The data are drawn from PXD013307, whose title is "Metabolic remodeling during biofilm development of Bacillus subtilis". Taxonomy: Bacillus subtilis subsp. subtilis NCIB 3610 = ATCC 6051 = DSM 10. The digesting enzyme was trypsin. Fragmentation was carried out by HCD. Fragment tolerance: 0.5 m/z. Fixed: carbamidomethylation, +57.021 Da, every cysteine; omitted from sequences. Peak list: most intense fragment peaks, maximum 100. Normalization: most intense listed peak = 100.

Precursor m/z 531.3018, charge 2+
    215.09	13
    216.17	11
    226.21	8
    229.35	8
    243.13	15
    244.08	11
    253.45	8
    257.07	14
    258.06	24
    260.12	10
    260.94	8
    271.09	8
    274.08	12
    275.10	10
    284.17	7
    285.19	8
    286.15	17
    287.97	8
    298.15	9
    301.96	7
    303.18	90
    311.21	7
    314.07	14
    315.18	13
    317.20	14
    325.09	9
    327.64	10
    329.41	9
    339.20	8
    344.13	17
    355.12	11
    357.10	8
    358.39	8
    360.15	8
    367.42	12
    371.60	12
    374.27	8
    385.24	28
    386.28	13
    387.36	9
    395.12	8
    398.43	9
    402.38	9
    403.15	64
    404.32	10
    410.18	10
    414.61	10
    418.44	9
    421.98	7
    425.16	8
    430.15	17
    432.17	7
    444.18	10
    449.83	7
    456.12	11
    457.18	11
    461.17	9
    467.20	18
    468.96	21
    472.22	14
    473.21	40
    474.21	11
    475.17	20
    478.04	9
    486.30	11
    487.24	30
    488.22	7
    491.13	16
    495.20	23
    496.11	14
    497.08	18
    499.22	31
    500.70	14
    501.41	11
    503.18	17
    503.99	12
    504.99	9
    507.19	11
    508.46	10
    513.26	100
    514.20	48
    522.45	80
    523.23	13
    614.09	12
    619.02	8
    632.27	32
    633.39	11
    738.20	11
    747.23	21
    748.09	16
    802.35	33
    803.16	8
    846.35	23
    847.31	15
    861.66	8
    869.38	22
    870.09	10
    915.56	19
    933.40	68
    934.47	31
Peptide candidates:
- KSVDESLKR: near certain, 99%
Formula: C44H80N14O16 | Precursor error: +1.3 ppm | Explained intensity: 26% | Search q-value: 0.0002 | Precursor neutral mass: 1060.589 Da
Interpreted peaks:
y2: 303.18
precursor-H2O^2: 522.45
y8: 933.40
y5: 632.27
y8 13C: 934.47
y7: 846.35
b8-H2O: 869.38
y6: 747.23
b4: 430.15
y4: 503.18
y7 13C: 847.31
y5 13C: 633.39
b3-NH3: 298.15
y6^2: 374.27